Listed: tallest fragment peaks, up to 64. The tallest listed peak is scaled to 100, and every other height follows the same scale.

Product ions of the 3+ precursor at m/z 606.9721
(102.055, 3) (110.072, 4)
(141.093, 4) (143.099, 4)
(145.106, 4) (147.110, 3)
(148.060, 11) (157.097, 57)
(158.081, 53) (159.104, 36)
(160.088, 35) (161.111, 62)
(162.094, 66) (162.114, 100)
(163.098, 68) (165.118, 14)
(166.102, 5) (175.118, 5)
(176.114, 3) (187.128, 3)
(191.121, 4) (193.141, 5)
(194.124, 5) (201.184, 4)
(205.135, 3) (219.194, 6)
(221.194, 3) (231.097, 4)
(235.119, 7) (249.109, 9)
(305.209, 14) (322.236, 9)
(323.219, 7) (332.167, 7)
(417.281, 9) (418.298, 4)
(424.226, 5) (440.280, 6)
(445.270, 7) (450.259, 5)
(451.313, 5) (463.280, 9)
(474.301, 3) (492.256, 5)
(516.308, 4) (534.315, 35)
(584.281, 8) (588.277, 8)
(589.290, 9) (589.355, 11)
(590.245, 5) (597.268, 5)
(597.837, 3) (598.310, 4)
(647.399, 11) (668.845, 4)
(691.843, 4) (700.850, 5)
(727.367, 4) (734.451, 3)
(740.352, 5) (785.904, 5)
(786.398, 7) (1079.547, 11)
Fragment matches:
* 148.06 = y1+
* 249.11 = y2+
* 740.35 = y7+
* 463.28 = b2+
* 534.32 = b3+
* 647.40 = b4+
* 1079.55 = b8+
* 700.85 = b11++
* 785.90 = b13++
* 231.10 = y2-H2O+
* 445.27 = b2-H2O+
* 516.31 = b3-H2O+
* 691.84 = b11-H2O++
* 727.37 = b12-H2O++
* 102.06 = immonium E
* 110.07 = immonium H
* 305.21 = cleaved tag
First choice: [+304.2054]-GTAISTEDPHSAVTE
Reliability: high, 99%
Lower-ranked matches: none close
Modifications: an iTRAQ 8-plex tag on the N-terminus; Calculated monoisotopic mass: 1817.8950 Da; Precursor error: -0.3 ppm; Cleavages seen: 7 of 14; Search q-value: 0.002; Protein match: Transmembrane protein (PHATRDRAFT_46602, B7G1T9); Protein positions: 245-259; Precursor neutral mass: 1817.894 Da; Order not shown by the fragments: G1-T2, S5-D8, P9-S11, A12-V13

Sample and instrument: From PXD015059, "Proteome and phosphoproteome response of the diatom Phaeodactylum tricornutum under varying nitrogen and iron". Sample organism: Phaeodactylum tricornutum. The sample: material: cells. Digestion was done with trypsin. MS instrument: LTQ Orbitrap Velos.